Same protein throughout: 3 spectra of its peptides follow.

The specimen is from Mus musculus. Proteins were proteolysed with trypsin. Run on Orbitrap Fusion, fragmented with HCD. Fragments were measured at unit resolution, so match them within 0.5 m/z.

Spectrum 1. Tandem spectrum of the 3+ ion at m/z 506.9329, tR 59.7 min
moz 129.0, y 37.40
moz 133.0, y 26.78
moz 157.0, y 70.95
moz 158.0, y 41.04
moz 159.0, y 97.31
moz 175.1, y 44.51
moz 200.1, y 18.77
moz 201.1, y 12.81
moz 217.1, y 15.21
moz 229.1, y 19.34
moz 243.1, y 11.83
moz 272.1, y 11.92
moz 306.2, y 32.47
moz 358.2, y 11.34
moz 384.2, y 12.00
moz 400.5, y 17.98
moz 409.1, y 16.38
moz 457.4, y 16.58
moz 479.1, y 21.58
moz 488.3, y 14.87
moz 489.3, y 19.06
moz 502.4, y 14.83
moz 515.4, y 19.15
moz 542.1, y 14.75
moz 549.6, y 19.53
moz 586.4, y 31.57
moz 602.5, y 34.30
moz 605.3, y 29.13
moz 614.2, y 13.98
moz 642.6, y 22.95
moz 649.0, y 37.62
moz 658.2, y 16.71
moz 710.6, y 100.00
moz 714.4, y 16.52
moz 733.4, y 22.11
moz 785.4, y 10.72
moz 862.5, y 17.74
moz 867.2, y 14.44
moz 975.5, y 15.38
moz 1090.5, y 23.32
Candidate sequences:
1) VSELDLEKGLEMR, probability 99%
Fragment ions: y1 175.1; y2 306.2; y6-H2O(2+) or y9-H2O(3+) 358.2; y8(2+) 488.3; y10(2+) 602.5; y5 605.3; y12(2+) 710.6; y6 733.4; y7 862.5; y8 975.5; y9 1090.5

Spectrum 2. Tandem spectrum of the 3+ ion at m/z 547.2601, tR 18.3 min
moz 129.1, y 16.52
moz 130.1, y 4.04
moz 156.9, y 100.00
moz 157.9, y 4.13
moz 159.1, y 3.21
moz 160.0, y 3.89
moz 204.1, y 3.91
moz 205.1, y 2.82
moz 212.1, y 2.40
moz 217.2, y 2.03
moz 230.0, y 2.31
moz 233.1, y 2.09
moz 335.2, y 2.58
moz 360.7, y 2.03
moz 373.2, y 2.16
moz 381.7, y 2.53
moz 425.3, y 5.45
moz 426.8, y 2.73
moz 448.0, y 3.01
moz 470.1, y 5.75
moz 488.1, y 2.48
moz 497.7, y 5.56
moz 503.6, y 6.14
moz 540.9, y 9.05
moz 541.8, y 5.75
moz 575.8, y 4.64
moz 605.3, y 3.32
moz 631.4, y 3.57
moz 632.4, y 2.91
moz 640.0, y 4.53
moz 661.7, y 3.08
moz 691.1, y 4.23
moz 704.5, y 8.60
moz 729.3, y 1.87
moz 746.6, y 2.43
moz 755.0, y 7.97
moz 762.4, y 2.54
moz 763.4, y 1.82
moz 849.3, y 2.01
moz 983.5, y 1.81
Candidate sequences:
1) MTKEDGESADKLMGK, probability 99%
Fragment ions: y1-H2O 129.1; y2 204.1; b2 233.1; y3 335.2; y7(2+) 381.7; y8(2+) 425.3; y11(2+) 575.8; b5 605.3; y6 691.1; y13(2+) 704.5; y14(2+) 755.0; y7 762.4; y8 849.3

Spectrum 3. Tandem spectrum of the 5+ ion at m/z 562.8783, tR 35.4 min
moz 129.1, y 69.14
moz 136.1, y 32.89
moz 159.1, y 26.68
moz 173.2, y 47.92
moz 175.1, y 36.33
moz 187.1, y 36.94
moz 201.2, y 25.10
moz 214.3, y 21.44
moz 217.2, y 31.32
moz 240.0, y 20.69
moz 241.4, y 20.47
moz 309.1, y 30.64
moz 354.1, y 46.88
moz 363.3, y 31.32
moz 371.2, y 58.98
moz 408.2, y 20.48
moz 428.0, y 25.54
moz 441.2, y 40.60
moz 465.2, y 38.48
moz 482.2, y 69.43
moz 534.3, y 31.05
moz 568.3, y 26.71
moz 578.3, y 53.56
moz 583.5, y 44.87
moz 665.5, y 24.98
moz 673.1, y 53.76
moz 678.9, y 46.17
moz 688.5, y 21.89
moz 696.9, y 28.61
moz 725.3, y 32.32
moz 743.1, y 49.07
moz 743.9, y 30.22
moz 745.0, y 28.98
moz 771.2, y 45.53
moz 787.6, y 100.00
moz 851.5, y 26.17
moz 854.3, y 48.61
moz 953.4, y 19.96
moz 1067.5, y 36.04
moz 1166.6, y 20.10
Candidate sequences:
1) KGPAQPGSADAEKPFYVNVEFHHER, probability 99%
Fragment ions: immonium Y 136.1; y1 175.1; b5(2+) 241.4; b4 354.1; y5(2+) 363.3; y6(2+) 428.0; y3 441.2; b5-NH3 465.2; b5 482.2; y8(2+) 534.3; y13(3+) 568.3; y4 578.3; y10(2+) 665.5; y16(3+) 673.1; y17(3+) 696.9; y5 725.3; y12(2+) 787.6; y13(2+) 851.5; y6 854.3; y7 953.4; y8 1067.5; y9 1166.6

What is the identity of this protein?
Breakpoint cluster region protein (Bcr, Q6PAJ1).

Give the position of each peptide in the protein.
KGPAQPGSADAEKPFYVNVEFHHER (163-187), VSELDLEKGLEMR (486-498), MTKEDGESADKLMGK (985-999).

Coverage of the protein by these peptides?
Coverage: 53 of 1270 residues, 4%.